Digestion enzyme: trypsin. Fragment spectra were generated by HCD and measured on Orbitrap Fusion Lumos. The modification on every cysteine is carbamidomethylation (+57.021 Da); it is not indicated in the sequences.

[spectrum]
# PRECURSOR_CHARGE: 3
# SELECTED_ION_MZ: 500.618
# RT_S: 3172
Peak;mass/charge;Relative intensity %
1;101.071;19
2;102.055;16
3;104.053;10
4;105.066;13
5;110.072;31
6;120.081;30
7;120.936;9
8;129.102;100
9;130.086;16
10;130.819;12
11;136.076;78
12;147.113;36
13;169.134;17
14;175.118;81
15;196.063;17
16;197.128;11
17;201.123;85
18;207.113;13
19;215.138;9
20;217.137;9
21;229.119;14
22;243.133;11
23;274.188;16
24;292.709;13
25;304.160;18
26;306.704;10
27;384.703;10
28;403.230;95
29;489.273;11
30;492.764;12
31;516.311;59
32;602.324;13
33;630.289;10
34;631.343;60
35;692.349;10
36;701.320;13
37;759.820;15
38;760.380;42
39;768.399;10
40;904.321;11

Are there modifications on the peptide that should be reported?
No, nothing to report.

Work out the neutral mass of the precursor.
1498.832 Da; that is (m/z − 1.00728) times 3.

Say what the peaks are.
175.118 = y1+ +R; 304.160 = y2+ +E; 403.230 = y3+ +V; 516.311 = y4+ +I; 631.343 = y5+ +D; 760.380 = y6+ +E; 129.102 = b2++ +KK; 306.704 = b5++ +LEL; 492.764 = b8++ +QED; 201.123 = int(DI-CO); 215.138 = int(LE-CO); 229.119 = int(DI); 243.133 = int(LE); 101.071 = imm. Q; 102.055 = imm. E

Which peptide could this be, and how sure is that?
- KKLELQEDIVER [99%]

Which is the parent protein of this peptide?
URB2 ribosome biogenesis 2 homolog (S. cerevisiae) (Urb2, E9Q7L1), residues 58 to 69.

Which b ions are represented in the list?
b2, b5 and b8.